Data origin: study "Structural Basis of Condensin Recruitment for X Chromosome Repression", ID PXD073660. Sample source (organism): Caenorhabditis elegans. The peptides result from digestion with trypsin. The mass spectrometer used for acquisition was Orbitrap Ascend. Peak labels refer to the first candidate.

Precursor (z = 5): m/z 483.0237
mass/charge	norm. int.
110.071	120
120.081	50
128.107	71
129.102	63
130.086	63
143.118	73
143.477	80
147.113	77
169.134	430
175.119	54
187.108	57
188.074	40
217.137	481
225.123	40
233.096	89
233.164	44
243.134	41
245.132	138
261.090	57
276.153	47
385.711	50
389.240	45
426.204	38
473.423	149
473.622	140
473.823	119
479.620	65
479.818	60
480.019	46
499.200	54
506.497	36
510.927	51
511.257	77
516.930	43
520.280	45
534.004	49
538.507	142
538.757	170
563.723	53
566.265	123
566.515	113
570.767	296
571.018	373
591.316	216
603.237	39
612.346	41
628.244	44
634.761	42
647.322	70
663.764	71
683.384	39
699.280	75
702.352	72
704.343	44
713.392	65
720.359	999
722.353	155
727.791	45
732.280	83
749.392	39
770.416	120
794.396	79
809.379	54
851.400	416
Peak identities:
- y1 +K, 147.11
- y5, 612.35
- y6 +A, 683.38
- y7 +S, 770.42
- y7²⁺, 385.71
- y14³⁺, 516.93
- b2 +ME, 261.09
- y1-H2O, 129.10
- y1-NH3, 130.09
- y13-NH3²⁺, 702.35
- a2, 233.10
- precursor-NH3⁵⁺, 479.62
- imm(H), 110.07
- precursor-NH3⁵⁺ 13C, 479.82
- precursor-NH3⁵⁺ 13C2, 480.02
Interpretation: MEESRDDQHEEAALSAAH[+57.0215]LSK - very weak
Neutral mass: 2410.082 Da